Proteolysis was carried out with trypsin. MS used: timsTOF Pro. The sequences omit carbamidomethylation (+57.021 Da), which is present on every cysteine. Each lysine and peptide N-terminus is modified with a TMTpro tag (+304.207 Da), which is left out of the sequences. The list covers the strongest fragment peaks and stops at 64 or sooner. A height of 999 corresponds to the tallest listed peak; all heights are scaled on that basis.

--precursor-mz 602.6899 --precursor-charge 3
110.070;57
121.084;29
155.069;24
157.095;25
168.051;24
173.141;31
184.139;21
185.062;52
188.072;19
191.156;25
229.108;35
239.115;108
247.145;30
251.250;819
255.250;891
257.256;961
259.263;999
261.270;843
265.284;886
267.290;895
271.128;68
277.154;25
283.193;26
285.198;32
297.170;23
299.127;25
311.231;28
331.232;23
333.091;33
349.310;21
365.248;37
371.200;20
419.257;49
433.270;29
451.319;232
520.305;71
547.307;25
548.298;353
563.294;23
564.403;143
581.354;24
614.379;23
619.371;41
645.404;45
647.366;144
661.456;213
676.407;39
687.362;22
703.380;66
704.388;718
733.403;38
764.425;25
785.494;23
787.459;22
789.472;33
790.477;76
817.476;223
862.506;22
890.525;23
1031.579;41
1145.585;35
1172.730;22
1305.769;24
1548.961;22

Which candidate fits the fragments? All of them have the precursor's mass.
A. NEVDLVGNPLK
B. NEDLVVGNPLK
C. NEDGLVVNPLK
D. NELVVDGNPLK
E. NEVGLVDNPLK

Answer: E

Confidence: confident, 99%
Peak identities:
451.319 → y1
564.403 → y2
661.456 → y3
331.232 → y3 2+
890.525 → y5
419.257 → b1
548.298 → b2
647.366 → b3
704.388 → b4
817.476 → b5
687.362 → b4-NH3
520.305 → a2
619.371 → a3
789.472 → a5